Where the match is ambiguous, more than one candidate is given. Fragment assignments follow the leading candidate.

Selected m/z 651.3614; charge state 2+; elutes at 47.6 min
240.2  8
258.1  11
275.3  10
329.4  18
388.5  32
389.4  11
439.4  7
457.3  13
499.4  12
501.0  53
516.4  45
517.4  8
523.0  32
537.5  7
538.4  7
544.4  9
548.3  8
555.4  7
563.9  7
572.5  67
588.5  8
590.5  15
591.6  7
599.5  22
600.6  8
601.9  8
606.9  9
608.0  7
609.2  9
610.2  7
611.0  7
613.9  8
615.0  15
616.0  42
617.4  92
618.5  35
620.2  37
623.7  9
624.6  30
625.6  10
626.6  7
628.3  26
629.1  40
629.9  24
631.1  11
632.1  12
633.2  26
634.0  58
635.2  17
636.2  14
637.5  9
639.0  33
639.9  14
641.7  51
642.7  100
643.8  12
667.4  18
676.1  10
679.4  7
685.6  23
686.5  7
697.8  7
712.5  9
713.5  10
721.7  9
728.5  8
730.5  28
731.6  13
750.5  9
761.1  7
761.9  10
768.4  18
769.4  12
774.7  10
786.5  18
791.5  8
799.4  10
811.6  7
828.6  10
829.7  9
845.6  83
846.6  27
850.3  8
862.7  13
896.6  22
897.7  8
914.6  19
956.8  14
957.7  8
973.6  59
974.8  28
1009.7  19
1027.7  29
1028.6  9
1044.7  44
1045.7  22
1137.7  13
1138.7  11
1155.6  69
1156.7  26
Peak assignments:
642.7  p-H2O++
617.4  y5
845.6  y7
1155.6  b11
572.5  y10++
973.6  y8
516.4  y4
1044.7  y9
616.0  y11++
618.5  y5 M+1
388.5  y3
523.0  y9++
1027.7  b10
730.5  y6
974.8  y8 M+1
846.6  y7 M+1
1156.7  b11 M+1
1045.7  y9 M+1
1009.7  b10-H2O
914.6  b9
667.4  b7-H2O
329.4  b4
786.5  b8
731.6  y6 M+1
457.3  b5
1137.7  b11-H2O
499.4  y4-NH3
389.4  y3 M+1
713.5  y6-NH3
275.3  y2
1028.6  b10 M+1
517.4  y4 M+1
240.2  b3-H2O
439.4  b5-H2O
555.4  b6-NH3
Best candidate: ASVAQDITQLQK (confidence 99%)
Calculated monoisotopic mass: 1300.6987 Da
Precursor mass error: +7.3 ppm
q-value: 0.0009
Protein match: Dual specificity protein phosphatase 3 (Dusp3, Q9D7X3)
Position in protein: 42-53
Taxon: Mus musculus
Neutral mass: 1300.708 Da
Peptide ends: one end was not made by the enzyme
Residues the ladder does not order: none

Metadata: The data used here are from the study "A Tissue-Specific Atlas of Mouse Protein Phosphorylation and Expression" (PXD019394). This one is from Mus musculus. The peptides result from digestion with trypsin. Instrument: LTQ Orbitrap (fragmentation by CID). Fragments were measured at unit resolution, so match them within 0.5 m/z.